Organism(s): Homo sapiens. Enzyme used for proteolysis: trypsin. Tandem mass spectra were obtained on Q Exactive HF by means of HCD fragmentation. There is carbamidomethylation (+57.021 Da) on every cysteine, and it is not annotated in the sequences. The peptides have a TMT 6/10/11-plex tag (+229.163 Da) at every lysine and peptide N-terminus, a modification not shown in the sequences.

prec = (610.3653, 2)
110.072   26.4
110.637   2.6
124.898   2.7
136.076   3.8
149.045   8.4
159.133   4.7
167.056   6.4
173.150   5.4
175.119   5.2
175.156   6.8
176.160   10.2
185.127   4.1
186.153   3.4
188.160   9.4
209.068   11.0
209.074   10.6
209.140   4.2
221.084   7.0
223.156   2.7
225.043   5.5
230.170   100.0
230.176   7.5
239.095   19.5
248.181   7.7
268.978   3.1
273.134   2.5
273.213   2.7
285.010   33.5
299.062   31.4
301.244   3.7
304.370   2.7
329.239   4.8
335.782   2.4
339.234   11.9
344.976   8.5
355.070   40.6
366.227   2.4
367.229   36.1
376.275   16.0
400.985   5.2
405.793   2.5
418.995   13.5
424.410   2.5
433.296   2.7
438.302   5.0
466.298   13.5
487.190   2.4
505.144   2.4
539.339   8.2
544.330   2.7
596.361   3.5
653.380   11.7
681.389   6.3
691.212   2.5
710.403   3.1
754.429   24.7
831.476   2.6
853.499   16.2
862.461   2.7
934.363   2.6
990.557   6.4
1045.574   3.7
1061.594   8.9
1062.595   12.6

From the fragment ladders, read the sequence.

Precursor m/z 610.3653, charge 2+, neutral mass 1218.716 Da.

Reading from the C-terminal end, the y series starts at water plus a proton (19.018):
y1 376.275: +357.257 = K(+229.16)
y2 539.339: +163.064 = Y
y3 596.361: +57.022 = G
y4 653.380: +57.019 = G
y5 754.429: +101.049 = T
y6 853.499: +99.070 = V
The last y ion falls 366.22 short of MH+, which corresponds to H with the terminal +229.16

b ions read from the N-terminal end; the starting point is a proton (1.007):
b1 367.229: +366.222 = H with the terminal +229.16
b2 466.298: +99.069 = V
b? 681.389: +215.091 = a gap, perhaps N + T, or Q + S
How far from the last b ion to MH+ minus water? 520.32 = a gap, perhaps K(+229.16) + Y

The match is HVTGGYK (calculated mass 1218.713 Da).

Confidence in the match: confident, 99%
Annotation:
* 110.07 = H immonium
* 136.08 = Y immonium
* 230.17 = whole tag
* 339.23 = a1
* 367.23 = b1
* 376.28 = y1
* 438.30 = a2
* 466.30 = b2
* 539.34 = y2
* 596.36 = y3
* 653.38 = y4
* 681.39 = b5
* 754.43 = y5
* 853.50 = y6